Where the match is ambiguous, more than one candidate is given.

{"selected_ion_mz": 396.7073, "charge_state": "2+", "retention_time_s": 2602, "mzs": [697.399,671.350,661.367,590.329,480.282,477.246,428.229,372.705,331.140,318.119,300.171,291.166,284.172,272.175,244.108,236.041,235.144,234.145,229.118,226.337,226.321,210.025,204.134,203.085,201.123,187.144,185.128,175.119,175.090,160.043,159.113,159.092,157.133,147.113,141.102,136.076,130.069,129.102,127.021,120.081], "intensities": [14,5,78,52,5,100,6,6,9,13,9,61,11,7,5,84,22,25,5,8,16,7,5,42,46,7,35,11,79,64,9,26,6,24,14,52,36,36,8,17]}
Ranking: {"MAIWGSK": 0.99}
Intensity explained: 56%
Backbone bonds with an ion: 6 of 6
Measured neutral mass: 791.400 Da
Ions assigned: 129.102 = y1-H2O, 147.113 = y1, 157.133 = int AI-CO, 159.092 = W immonium, 175.090 = a2, 185.128 = int AI, 203.085 = b2, 234.145 = y2, 244.108 = int WG, 272.175 = int IW-CO, 291.166 = y3, 300.171 = int IW, 331.140 = int WGS, 428.229 = int AIWG, 477.246 = y4, 590.329 = y5, 661.367 = y6

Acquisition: The sample originates from Rattus norvegicus. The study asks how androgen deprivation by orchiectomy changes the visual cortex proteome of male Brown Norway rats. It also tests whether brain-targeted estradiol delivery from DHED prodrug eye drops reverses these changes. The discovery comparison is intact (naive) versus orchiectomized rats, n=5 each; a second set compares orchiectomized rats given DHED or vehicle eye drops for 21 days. The sample: strain: Brown Norway; material: visual cortex; treatment: orchiectomy. Digestion protease: trypsin. The instrument was Orbitrap Exploris 480.